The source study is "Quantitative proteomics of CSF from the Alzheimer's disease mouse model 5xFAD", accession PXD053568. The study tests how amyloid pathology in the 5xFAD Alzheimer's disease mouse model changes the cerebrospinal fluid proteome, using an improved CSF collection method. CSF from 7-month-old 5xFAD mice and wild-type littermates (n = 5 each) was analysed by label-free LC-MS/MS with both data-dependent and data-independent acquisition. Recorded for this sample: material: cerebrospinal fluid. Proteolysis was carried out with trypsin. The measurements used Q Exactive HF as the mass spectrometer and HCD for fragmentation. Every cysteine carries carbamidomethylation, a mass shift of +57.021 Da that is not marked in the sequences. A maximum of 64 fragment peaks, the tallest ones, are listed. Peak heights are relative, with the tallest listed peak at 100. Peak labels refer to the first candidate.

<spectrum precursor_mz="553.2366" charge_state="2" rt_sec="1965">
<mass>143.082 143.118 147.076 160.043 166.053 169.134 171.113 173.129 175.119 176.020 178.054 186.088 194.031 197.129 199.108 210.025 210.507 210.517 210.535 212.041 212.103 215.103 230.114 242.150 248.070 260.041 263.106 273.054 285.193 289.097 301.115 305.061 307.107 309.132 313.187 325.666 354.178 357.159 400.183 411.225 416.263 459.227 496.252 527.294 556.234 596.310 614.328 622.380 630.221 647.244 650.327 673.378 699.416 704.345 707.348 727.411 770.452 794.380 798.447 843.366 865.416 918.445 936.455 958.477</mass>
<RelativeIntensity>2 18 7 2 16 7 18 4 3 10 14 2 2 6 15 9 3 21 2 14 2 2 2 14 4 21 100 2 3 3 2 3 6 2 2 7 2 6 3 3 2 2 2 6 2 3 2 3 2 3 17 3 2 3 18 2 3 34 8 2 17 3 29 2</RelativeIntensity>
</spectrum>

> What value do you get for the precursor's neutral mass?
Subtract 1.00728 from the m/z and multiply the result by 2: 1104.459 Da.

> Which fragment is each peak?
ion	m/z
y1 +M[Oxidation]	166.053
y2 +P	263.106
y4 +PV	459.227
b2 +VD	215.103
b4 +GQ	400.183
b6 +SC	647.244
b8 +PV	843.366
y2-CH4SO	199.108
b6-NH3	630.221
internal DGQ	301.115
internal CPV	357.159

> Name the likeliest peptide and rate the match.
1) VDGQSCPVPM[Oxidation] - 95%

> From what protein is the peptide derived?
Antithrombin-III (Serpinc1, P32261), residues 275 to 284.